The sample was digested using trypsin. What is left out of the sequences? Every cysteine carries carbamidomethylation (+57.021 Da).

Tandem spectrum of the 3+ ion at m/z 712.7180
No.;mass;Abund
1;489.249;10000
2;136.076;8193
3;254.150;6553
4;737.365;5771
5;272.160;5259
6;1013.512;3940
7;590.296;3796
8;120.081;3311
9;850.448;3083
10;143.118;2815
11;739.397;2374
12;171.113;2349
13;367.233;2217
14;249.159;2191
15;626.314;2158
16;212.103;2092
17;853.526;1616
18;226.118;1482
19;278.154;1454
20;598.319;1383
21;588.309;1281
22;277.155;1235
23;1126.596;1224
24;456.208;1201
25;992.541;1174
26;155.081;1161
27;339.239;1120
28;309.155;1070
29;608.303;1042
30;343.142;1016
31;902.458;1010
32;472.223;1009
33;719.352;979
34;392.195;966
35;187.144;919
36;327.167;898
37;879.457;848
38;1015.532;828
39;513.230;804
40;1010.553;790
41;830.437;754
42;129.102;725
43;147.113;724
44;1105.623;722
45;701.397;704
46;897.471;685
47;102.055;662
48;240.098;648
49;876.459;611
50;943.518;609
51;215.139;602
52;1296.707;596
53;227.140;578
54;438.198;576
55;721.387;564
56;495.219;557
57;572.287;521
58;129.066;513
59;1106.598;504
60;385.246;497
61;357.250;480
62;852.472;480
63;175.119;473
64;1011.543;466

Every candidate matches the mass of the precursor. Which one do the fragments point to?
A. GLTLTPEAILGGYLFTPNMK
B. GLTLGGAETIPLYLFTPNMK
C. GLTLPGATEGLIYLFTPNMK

C, i.e. GLTLPGATEGLIYLFTPNMK.

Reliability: highly likely, 95%
Ion assignments:
ion	m/z
y1	147.113
y2	278.154
y3	392.195
y4	489.249
y5	590.296
y6	737.365
y7	850.448
y8	1013.512
y9	1126.596
y11	1296.707
y16^2	876.459
b2	171.113
b3	272.160
b4	385.246
b10	897.471
b11	1010.553
y1-H2O	129.102
y4-NH3	472.223
y5-H2O	572.287
y6-H2O	719.352
b3-H2O	254.150
b4-H2O	367.233
b10-H2O	879.457
b11-H2O	992.541
b12-H2O	1105.623
a2	143.118
a4	357.250
int GA	129.066
int PG	155.081
int LT-CO	187.144
int PN	212.103
int LT	215.139
int PGA	226.118
int IY-CO	249.159
int IY	277.155
int PGAT	327.167
int PNM	343.142
int PGATE	456.208
int PGATEG	513.230
imm(E)	102.055
imm(F)	120.081
imm(Y)	136.076